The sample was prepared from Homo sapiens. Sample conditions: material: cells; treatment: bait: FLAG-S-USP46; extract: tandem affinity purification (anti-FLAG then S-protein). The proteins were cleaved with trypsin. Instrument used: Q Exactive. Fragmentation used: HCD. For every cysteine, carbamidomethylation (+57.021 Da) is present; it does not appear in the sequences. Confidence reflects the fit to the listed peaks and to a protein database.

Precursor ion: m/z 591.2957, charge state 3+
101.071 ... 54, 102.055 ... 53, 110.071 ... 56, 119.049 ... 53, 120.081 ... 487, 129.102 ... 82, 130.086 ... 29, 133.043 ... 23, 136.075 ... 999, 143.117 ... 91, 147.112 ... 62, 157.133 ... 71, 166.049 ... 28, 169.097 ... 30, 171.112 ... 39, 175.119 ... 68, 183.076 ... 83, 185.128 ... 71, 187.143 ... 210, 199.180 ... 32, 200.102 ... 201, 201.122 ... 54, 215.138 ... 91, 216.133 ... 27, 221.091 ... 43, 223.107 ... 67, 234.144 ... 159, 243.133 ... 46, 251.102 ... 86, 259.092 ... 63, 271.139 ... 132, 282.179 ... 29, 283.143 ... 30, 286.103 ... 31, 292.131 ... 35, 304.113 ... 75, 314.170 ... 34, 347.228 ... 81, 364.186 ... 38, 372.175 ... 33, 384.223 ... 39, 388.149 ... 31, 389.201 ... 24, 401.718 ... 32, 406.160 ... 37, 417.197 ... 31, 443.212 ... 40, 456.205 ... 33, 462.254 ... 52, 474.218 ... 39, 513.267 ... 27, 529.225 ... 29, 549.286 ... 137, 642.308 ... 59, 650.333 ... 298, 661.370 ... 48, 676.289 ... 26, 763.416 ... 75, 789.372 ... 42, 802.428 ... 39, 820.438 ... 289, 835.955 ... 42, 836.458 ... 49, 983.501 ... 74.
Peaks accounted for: 147.11: y(1); 234.14: y(2); 347.23: y(3); 462.25: y(4); 549.29: y(5); 650.33: y(6); 763.42: y(7); 820.44: y(8); 983.50: y(9); 200.10: b(2); 271.14: b(3); 384.22: b(4); 513.27: b(5); 642.31: b(6); 789.37: b(7); 129.10: y(1)-H2O; 130.09: y(1)-NH3; 216.13: y(2)-H2O; 802.43: y(8)-H2O; 401.72: y(8)-H2O++; 183.08: b(2)-NH3; 143.12: internal GL-CO; 157.13: internal AI-CO; 171.11: internal GL; 185.13: internal AI; 187.14: internal LT-CO; 201.12: internal IS; 215.14: internal LT; 221.09: internal YG; 243.13: internal IE; 259.09: internal EE; 286.10: internal TSD-H2O; 304.11: internal TSD; 314.17: internal AIE; 372.18: internal IEE; 388.15: internal EEF-H2O; 406.16: internal EEF; 417.20: internal LTSD; 443.21: internal AIEE; 101.07: immonium Q; 102.06: immonium E; 120.08: immonium F; 136.08: immonium Y
Suggested sequence: AQAIEEFYGLTSDISK (99%)
Formula: C79H122N18O28 | Precursor error: -1.3 ppm | Intensity explained: 84% | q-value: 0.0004 | Neutral mass: 1770.865 Da